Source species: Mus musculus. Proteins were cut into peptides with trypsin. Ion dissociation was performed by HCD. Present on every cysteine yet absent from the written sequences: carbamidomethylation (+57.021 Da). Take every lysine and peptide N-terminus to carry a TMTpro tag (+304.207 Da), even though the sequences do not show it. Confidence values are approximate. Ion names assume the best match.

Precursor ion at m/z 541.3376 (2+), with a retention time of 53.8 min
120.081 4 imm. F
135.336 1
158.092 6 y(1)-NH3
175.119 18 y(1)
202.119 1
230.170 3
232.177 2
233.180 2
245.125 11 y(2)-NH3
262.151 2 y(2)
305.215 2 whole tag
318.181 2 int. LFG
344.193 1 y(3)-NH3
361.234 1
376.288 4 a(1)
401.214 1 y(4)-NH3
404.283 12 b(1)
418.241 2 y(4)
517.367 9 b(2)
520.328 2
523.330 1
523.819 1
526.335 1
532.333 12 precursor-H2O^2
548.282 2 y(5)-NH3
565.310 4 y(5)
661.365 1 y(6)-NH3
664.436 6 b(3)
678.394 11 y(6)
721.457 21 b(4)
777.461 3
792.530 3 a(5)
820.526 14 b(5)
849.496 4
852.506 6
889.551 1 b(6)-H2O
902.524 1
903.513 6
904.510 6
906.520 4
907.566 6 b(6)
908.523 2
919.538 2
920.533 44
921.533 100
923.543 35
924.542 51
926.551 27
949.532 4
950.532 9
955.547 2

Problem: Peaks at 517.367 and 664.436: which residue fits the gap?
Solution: The spacing comes out at 147.069. That corresponds to phenylalanine (F), residue mass 147.068.

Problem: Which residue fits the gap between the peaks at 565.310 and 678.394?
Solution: For a gap of 113.084, the match is leucine or isoleucine (L/I), with residue mass 113.084.

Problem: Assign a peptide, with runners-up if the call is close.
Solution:
1) VLFGVSR | 99%